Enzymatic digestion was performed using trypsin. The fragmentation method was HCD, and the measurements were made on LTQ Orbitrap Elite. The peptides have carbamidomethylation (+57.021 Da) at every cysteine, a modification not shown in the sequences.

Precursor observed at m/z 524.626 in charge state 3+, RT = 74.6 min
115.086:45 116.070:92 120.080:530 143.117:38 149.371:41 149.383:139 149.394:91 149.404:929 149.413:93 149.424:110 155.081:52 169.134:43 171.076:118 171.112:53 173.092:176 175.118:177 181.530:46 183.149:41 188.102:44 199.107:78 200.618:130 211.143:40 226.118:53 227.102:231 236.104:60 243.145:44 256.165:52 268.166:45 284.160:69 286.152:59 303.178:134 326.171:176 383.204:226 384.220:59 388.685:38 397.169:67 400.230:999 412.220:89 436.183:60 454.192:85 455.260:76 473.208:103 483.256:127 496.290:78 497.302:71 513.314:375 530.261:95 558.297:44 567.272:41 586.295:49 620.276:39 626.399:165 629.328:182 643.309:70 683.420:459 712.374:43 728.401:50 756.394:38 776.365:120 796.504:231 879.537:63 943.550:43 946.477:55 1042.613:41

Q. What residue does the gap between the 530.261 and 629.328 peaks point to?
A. Gap 99.067: valine (V), residue mass 99.068.

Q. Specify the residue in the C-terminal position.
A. Arginine, i.e. R.

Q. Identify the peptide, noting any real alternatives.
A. VGFPEVM[Oxidation]LGILPGAR
Certainty: 99%

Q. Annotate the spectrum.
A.
* 175.118 = y1 +R
* 303.178 = y3 +GA
* 400.230 = y4 +P
* 200.618 = y4++
* 513.314 = y5 +L
* 626.399 = y6 +I
* 683.420 = y7 +G
* 796.504 = y8 +L
* 1042.613 = y10 +VM[Oxidation]
* 530.261 = b5
* 629.328 = b6 +V
* 776.365 = b7 +M[Oxidation]
* 946.477 = b9 +LG
* 496.290 = y5-NH3
* 879.537 = y9-CH4SO
* 286.152 = b3-H2O
* 383.204 = b4-H2O
* 143.117 = int. LG-CO
* 155.081 = int. PG
* 171.112 = int. LG
* 183.149 = int. LP-CO
* 199.107 = int. PE-CO
* 211.143 = int. LP
* 226.118 = int. PGA
* 227.102 = int. PE
* 268.166 = int. LPG
* 326.171 = int. PEV
* 473.208 = int. PEVM[Oxidation]
* 586.295 = int. PEVM[Oxidation]L
* 643.309 = int. PEVM[Oxidation]LG
* 120.080 = imm F